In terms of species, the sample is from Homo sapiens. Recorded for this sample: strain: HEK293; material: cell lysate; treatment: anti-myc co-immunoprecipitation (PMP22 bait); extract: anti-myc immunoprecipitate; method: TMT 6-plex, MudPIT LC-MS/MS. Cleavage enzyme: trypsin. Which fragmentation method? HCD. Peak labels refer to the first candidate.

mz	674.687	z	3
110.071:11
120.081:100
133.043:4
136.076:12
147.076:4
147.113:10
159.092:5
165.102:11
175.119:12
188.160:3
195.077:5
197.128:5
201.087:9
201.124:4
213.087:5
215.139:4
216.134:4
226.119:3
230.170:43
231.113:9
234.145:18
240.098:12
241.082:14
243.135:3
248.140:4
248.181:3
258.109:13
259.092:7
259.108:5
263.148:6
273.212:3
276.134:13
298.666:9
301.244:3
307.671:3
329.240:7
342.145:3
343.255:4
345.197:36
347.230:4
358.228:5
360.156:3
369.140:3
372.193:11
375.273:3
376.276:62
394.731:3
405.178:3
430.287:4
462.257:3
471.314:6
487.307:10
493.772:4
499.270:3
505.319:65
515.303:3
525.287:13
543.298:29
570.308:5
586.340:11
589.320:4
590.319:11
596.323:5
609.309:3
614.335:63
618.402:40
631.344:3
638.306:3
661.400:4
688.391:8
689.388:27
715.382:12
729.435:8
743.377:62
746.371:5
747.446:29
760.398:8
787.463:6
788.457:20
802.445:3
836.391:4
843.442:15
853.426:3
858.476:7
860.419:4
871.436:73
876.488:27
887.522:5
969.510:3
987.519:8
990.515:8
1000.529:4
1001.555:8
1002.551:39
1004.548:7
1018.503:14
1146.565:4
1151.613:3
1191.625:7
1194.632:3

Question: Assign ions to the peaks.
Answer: 120.081 = F immonium | 201.087 = internal AE | 215.139 = internal EL-CO | 230.170 = cleaved tag | 240.098 = internal EQ-H2O | 241.082 = internal EE-H2O | 243.135 = internal EL | 248.140 = internal QF-CO | 258.109 = internal EQ | 259.092 = internal EE | 276.134 = internal QF | 345.197 = b1 | 376.276 = y1 | 405.178 = internal EQF | 487.307 = y2-H2O | 493.772 = y6-H2O++ | 505.319 = y2 | 515.303 = a3 | 525.287 = b3-H2O | 543.298 = b3 | 586.340 = a4 | 596.323 = b4-H2O | 614.335 = b4 | 618.402 = y3 | 715.382 = a5 | 729.435 = y4-H2O | 743.377 = b5 | 747.446 = y4 | 843.442 = a6 | 853.426 = b6-H2O | 858.476 = y5-H2O | 871.436 = b6 | 876.488 = y5 | 987.519 = y6-NH3 | 990.515 = a7 | 1004.548 = y6 | 1018.503 = b7 | 1146.565 = b8 | 1151.613 = y7

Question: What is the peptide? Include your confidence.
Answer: [TMT6plex]-DPTAEQFQEELEK[TMT6plex]
Estimated probability: 99%

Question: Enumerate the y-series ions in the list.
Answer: y1, y2, y3, y4, y5, y6 and y7.